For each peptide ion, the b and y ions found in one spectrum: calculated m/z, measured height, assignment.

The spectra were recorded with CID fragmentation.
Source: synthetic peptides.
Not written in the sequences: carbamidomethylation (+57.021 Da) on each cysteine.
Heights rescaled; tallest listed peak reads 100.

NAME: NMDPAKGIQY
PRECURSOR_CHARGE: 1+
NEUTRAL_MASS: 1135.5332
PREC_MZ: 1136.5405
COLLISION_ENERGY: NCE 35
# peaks
955.467 : 18 = b9
891.457 : 5 = y8
827.408 : 17 = b8
776.430 : 100 = y7
714.324 : 5 = b7
679.377 : 2 = y6
657.302 : 3 = b6
608.340 : 15 = y5
529.208 : 3 = b5
361.118 : 1 = b3

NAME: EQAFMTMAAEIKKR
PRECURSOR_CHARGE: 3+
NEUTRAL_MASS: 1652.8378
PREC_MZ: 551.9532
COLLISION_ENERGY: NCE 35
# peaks
740.370 : 1 = b13++
698.876 : 90 = y12++
673.436 : 1 = y5
663.357 : 44 = y11++
589.823 : 100 = y10++
544.393 : 2 = y4
524.303 : 56 = y9++
473.779 : 8 = y8++
431.309 : 3 = y3
408.259 : 7 = y7++
372.740 : 2 = y6++
272.700 : 2 = y4++
258.108 : 1 = b2
175.119 : 2 = y1

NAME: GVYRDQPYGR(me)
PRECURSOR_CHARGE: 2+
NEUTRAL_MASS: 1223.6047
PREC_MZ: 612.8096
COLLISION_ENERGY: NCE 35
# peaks
1036.485 : 22 = b9
979.463 : 10 = b8
816.400 : 1 = b7
749.358 : 22 = y6
719.347 : 25 = b6
634.331 : 53 = y5
591.289 : 100 = b5
584.299 : 14 = y9++
534.765 : 4 = y8++
518.746 : 7 = b9++
506.272 : 33 = y4
490.235 : 2 = b8++
476.262 : 9 = b4
453.233 : 3 = y7++
409.219 : 2 = y3
408.704 : 1 = b7++
375.182 : 1 = y6++
320.160 : 2 = b3
317.669 : 1 = y5++
246.156 : 3 = y2
189.135 : 4 = y1

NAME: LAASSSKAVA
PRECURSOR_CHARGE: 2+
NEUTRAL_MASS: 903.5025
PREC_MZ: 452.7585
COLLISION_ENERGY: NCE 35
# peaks
815.462 : 34 = b9
791.426 : 9 = y9
720.389 : 72 = y8
716.394 : 60 = b8
649.352 : 26 = y7
645.357 : 6 = b7
562.320 : 25 = y6
517.262 : 9 = b6
475.287 : 17 = y5
430.230 : 55 = b5
408.235 : 100 = b9++
396.217 : 9 = y9++
388.255 : 11 = y4
360.698 : 9 = y8++
358.701 : 25 = b8++
343.198 : 17 = b4
325.179 : 8 = y7++
323.182 : 4 = b7++
281.663 : 4 = y6++
256.166 : 13 = b3
189.123 : 8 = y2
185.128 : 43 = b2

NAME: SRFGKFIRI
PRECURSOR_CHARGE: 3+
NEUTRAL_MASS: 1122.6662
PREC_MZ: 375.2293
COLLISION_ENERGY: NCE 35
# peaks
576.325 : 55 = b5
548.355 : 100 = y4
496.793 : 6 = b8++
448.230 : 52 = b4
440.774 : 9 = y7++
401.287 : 85 = y3
391.209 : 6 = b3
367.240 : 3 = y6++
362.200 : 45 = b6++
288.203 : 42 = y2
274.681 : 61 = y4++
244.140 : 27 = b2
132.102 : 12 = y1

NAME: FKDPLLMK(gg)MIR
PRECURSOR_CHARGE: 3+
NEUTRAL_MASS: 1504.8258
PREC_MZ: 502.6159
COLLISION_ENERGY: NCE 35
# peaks
905.506 : 7 = y6
845.459 : 10 = b7
792.422 : 35 = y5
714.419 : 40 = b6
679.886 : 10 = y10++
666.364 : 35 = b10++
661.381 : 48 = y4
615.839 : 48 = y9++
609.822 : 14 = b9++
601.334 : 39 = b5
558.325 : 100 = y8++
544.302 : 25 = b8++
509.799 : 1 = y7++
488.250 : 18 = b4
453.257 : 34 = y6++
423.233 : 15 = b7++
419.243 : 46 = y3
396.715 : 75 = y5++
391.198 : 38 = b3
357.713 : 10 = b6++
331.194 : 25 = y4++
301.171 : 3 = b5++
288.203 : 22 = y2
276.171 : 16 = b2
244.629 : 2 = b4++
175.119 : 11 = y1

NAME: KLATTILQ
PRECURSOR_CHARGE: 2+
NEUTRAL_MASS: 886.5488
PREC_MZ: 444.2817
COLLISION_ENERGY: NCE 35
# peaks
741.487 : 100 = b7
646.377 : 5 = y6
628.403 : 48 = b6
575.340 : 12 = y5
515.319 : 9 = b5
474.292 : 11 = y4
414.271 : 13 = b4
373.245 : 8 = y3
371.247 : 8 = b7++
313.223 : 14 = b3
260.160 : 36 = y2
242.186 : 8 = b2
147.076 : 33 = y1

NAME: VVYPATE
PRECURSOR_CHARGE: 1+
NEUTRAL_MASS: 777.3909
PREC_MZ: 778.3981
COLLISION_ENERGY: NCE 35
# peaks
631.345 : 22 = b6
580.261 : 48 = y5
530.297 : 8 = b5
459.260 : 2 = b4
417.198 : 100 = y4
362.207 : 1 = b3
249.108 : 6 = y2